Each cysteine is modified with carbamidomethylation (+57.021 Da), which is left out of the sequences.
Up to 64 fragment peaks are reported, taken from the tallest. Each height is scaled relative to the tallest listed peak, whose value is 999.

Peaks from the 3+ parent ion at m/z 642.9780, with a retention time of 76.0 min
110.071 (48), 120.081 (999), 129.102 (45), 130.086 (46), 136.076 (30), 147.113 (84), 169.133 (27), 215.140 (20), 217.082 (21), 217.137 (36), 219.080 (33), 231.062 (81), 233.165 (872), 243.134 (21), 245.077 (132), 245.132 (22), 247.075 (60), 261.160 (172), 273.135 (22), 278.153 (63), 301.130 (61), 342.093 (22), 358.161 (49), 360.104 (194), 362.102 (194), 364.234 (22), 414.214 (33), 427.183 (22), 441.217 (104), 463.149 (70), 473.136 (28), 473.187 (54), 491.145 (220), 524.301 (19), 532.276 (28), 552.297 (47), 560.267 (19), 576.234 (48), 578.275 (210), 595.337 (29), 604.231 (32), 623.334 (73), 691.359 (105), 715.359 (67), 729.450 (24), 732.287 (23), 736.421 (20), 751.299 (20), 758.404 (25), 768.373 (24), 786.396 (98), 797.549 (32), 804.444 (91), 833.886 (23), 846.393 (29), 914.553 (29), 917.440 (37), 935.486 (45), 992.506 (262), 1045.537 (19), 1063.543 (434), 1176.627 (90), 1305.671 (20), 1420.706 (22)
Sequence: FIMDDEIAGMLLHYMK
ID confidence: 99%
Mods: none | Explained intensity: 87% | Backbone bonds with an ion: 14 of 15 | Observed mass: 1925.912 Da | Stretches of unproven order: F1-I2
Marked peaks:
y1 +K 147.113
y2 +M 278.153
y3 +Y 441.217
y4 +H 578.275
y5 +L 691.359
y6 +L 804.444
y7 +M 935.486
y8 +G 992.506
y9 +A 1063.543
y9++ 532.276
y10 +I 1176.627
y11 +E 1305.671
y12 +D 1420.706
y13++ +D 768.373
y14++ +M 833.886
b2 +FI 261.160
b6 751.299
y1-H2O 129.102
y1-NH3 130.086
y4-H2O 560.267
a2 233.165
int. EI-CO 215.140
int. DE-CO 217.082
int. IM-CO 217.137
int. MD-CO 219.080
int. DD 231.062
int. EI 243.134
int. DE 245.077
int. IM 245.132
int. MD 247.075
int. HY-CO 273.135
int. HY 301.130
int. DDE-H2O 342.093
int. DEI 358.161
int. DDE 360.104
int. MDD 362.102
int. LLH 364.234
int. LHY 414.214
int. DDEI 473.187
int. MDDE 491.145
imm H 110.071
imm F 120.081
imm Y 136.076

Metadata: Protein cleavage by trypsin. Tandem mass spectra were obtained on Orbitrap Exploris 480 by means of HCD fragmentation.